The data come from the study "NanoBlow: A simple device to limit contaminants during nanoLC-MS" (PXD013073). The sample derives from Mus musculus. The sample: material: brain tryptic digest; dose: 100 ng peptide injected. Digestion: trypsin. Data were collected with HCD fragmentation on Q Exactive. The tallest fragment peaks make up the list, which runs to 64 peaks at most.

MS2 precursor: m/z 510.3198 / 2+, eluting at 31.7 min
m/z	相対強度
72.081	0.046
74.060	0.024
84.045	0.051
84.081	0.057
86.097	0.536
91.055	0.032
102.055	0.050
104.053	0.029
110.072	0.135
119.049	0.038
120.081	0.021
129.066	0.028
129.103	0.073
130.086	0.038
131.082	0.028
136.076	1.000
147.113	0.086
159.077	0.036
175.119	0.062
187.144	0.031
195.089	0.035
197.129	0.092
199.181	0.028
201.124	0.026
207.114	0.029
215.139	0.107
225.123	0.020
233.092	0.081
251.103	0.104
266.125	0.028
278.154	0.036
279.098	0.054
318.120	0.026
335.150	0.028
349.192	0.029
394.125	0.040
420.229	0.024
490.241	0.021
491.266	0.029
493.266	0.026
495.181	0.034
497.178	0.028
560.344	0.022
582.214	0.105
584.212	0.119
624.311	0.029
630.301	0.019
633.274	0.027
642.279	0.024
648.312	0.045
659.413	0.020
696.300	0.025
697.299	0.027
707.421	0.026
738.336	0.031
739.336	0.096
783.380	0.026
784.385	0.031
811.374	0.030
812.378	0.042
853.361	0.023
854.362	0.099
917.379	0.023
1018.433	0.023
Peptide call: KALPQPLPR
Certainty: about even, 40%
Observed mass: 1018.625 Da
Annotated peaks: 84.05: Imm-Q-17, 84.08: Imm-K-17, 86.10: Imm-L/I, 175.12: y1, 197.13: b4-17(2+), 707.42: y6